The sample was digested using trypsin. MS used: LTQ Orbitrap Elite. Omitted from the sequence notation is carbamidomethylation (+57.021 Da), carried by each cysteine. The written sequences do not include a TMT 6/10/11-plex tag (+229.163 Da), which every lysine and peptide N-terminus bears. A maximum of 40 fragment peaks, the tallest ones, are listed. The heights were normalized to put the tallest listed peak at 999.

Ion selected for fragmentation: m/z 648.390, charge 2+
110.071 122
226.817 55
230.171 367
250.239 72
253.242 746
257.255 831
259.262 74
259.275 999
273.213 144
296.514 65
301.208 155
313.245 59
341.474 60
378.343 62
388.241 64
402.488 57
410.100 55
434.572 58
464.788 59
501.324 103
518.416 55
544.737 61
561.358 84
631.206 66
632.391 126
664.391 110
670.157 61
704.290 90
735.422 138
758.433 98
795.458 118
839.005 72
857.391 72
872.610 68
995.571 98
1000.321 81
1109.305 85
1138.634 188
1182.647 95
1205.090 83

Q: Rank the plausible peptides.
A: ASLYAQGK
Est. probability: 99%

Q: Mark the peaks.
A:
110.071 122 n/a
226.817 55 n/a
230.171 367 whole tag
250.239 72 n/a
253.242 746 n/a
257.255 831 n/a
259.262 74 n/a
259.275 999 n/a
273.213 144 a1
296.514 65 n/a
301.208 155 b1
313.245 59 n/a
341.474 60 n/a
378.343 62 n/a
388.241 64 b2
402.488 57 n/a
410.100 55 n/a
434.572 58 n/a
464.788 59 n/a
501.324 103 b3
518.416 55 n/a
544.737 61 n/a
561.358 84 y3
631.206 66 n/a
632.391 126 y4
664.391 110 b4
670.157 61 n/a
704.290 90 n/a
735.422 138 b5
758.433 98 n/a
795.458 118 y5
839.005 72 n/a
857.391 72 n/a
872.610 68 n/a
995.571 98 y7
1000.321 81 n/a
1109.305 85 n/a
1138.634 188 n/a
1182.647 95 n/a
1205.090 83 n/a